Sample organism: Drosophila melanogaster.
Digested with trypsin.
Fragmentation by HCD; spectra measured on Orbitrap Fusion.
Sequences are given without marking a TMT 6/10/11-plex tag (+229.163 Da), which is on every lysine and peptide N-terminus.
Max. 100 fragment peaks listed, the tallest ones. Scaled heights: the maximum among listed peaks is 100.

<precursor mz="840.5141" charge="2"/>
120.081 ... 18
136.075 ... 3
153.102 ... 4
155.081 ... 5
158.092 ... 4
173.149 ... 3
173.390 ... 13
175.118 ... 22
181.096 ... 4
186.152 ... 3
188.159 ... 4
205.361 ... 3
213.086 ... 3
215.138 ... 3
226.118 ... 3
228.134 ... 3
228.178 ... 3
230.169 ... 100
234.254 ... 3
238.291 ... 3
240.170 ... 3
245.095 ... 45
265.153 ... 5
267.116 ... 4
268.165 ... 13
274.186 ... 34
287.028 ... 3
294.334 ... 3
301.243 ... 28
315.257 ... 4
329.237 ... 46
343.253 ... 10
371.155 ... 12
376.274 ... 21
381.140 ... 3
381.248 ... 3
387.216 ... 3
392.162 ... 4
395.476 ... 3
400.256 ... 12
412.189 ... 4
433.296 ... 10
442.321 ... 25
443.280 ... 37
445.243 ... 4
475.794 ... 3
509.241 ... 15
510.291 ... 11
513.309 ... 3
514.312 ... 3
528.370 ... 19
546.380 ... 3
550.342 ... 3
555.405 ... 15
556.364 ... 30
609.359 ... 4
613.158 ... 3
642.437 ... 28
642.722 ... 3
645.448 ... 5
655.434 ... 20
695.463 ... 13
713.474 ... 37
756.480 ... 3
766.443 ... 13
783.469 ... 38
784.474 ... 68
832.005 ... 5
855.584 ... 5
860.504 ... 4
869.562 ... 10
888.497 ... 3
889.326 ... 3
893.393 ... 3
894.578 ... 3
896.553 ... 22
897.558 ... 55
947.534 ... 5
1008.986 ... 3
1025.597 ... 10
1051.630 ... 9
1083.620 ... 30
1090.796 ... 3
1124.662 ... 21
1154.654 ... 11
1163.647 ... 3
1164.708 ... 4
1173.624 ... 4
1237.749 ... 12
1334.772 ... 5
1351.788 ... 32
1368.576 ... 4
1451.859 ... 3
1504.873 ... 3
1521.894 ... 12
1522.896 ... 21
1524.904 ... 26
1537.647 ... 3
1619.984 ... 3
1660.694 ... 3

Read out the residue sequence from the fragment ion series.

Precursor m/z 840.5141 at 2+ works out to 1679.014 Da neutral mass.

Reading the y ions from the C-terminus, with water plus a proton (19.018) as the start:
y1 175.118: +156.100 = R
y2 274.186: +99.068 = V
y? 783.469: +509.283 = a gap of unknown composition
y? 896.553: +113.084 = L/I
y? 1025.597: +129.044 = E
y? 1124.662: +99.065 = V
y? 1237.749: +113.087 = L/I
y? 1351.788: +114.039 = N
Taking the last y ion from MH+ leaves 328.23 = V with the terminal +229.16

The b ladder begins at 1.007 (a proton) and is read from the N-terminus:
b1 329.237: +328.230 = V with the terminal +229.16
b2 443.280: +114.043 = N
b3 556.364: +113.084 = L/I
b4 655.434: +99.070 = V
b5 784.474: +129.040 = E
b6 897.558: +113.084 = L/I
b8 1051.630: +154.072 = a gap (could be G + P, in either order)
b9 1164.708: +113.078 = L/I

Across the two ladders, b 1164.708 to the complement of y 274.186: 242.13 = a gap (could be E + L/I, in either order)

Combined: VNLVEL[154.072]L[242.13]VR. These steps give only the mass of each gap. L stands for leucine or isoleucine, which have the same mass.

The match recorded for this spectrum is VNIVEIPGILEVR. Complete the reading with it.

154.072 = PG (calculated 154.074)
242.13 = LE (calculated 242.127)
The peptide's calculated mass is 1679.018 Da.

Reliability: 99%
Labelled peaks: 175.118: y1, 274.186: y2, 783.469: y7, 896.553: y8, 1025.597: y9, 1124.662: y10, 1237.749: y11, 1351.788: y12, 329.237: b1, 443.280: b2, 556.364: b3, 655.434: b4, 784.474: b5, 897.558: b6, 1051.630: b8, 1164.708: b9, 158.092: y1-NH3, 766.443: y7-NH3, 1334.772: y12-NH3, 301.243: a1, 528.370: a3, 756.480: a5, 869.562: a6, 832.005: precursor-NH3^2, 155.081: internal PG, 228.134: internal NI, 268.165: internal IPG, 381.248: internal IPGI, 510.291: internal PGILE, 609.359: internal PGILEV, 230.169: cleaved tag